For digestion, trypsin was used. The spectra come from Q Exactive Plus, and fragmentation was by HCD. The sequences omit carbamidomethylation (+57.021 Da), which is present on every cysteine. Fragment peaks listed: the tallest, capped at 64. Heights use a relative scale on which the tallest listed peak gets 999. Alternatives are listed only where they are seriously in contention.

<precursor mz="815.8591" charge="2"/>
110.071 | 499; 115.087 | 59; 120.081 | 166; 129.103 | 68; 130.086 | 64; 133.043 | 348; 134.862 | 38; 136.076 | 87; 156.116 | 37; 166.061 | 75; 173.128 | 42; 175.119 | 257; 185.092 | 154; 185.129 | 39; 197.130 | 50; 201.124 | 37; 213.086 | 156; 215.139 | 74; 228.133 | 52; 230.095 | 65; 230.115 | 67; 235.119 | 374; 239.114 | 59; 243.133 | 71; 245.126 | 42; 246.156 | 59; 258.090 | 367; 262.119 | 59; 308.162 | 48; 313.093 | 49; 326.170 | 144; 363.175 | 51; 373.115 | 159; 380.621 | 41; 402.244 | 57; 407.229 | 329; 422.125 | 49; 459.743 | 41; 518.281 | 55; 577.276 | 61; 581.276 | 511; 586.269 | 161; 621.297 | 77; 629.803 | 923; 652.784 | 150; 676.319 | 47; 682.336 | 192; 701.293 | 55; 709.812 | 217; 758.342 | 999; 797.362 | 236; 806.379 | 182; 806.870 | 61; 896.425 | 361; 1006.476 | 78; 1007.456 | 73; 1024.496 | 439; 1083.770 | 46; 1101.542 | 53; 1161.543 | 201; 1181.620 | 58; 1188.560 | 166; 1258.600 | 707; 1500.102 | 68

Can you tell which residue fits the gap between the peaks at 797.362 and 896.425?
The observed gap, 99.063, agrees with the residue mass of valine (V), 99.068.

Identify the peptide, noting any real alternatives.
DPCPHQVDCFLSR
Certainty: high, 99%

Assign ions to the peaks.
110.07  imm H
120.08  imm F
133.04  imm C(cam)
173.13  internal LS-CO
175.12  y1
185.09  a2
201.12  internal LS
213.09  b2
228.13  internal QV
230.10  internal PC-CO
235.12  internal PH
245.13  y2-NH3
258.09  internal PC
363.18  internal PHQ
373.12  b3
577.28  internal PHQVD
581.28  y9++
621.30  y10-NH3++
629.80  y10++
682.34  y5
701.29  y11-NH3++
709.81  y11++
758.34  y12++
797.36  y6
896.43  y7
1006.48  y8-H2O
1007.46  y8-NH3
1024.50  y8
1161.54  y9
1258.60  y10

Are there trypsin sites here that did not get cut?
No missed sites.

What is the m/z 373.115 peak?
At m/z 373.115 the ion is b3, which denotes the first 3 residues (DPC), charge 1+.

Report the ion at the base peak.
The signal at m/z 758.342 is annotated y12++: the last 12 residues (PCPHQVDCFLSR), charge 2+.